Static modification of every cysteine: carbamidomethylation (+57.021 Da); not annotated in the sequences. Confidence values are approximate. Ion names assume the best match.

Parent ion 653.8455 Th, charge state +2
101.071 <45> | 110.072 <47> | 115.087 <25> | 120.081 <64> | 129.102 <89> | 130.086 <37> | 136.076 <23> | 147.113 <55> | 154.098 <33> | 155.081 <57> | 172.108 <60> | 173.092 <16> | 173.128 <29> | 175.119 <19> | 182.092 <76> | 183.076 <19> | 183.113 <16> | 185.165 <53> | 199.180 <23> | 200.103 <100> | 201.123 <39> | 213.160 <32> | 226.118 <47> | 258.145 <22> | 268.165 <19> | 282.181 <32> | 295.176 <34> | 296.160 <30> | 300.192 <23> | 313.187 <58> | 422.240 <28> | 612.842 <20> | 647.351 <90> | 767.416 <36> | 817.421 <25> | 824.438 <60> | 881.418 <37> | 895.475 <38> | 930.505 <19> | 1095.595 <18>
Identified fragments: {"200.103": "b2", "647.351": "y5", "129.102": "y1-H2O", "182.092": "b2-H2O", "120.081": "Imm-F", "172.108": "a2", "313.187": "b3", "147.113": "y1", "226.118": "int PQ", "101.071": "a1", "201.123": "int LS", "881.418": "y7", "130.086": "y1-NH3", "295.176": "b3-H2O", "296.160": "b3-NH3", "173.128": "int LS-CO", "422.240": "y3", "817.421": "y7-CH4SO", "258.145": "y2-NH3", "183.076": "b2-NH3", "930.505": "y8-CH4SO", "183.113": "int LS-H2O"}
Suggested sequence: QAILSM(ox)PQFQK, firm, 99%
Mods: oxidation on M6
Calculated mass: 1305.6751 Da
Error: +1.0 ppm
Bonds covered: 6 of 10
From protein: Periplasmic chaperone PpiD (VSAL_I0823, B6EHK8)
Observed mass: 1305.676 Da
Probable second peptide in the scan: IVSLAGPAVNNPR (2+, m/z 654.38): y1 175.119, b2 213.160, b3 300.192, y7 767.416, y8 824.438, y9 895.475, y11 1095.595

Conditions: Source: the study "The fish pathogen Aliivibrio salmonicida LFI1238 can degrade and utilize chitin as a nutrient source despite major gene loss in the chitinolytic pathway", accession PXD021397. The sample analysed here came from Aliivibrio salmonicida LFI1238. Experimental condition: strain: LFI1238; medium: minimal medium with 1% beta-chitin as sole carbon source; time: mid-exponential phase. Enzyme: trypsin. Which instrument and fragmentation? Q Exactive and HCD.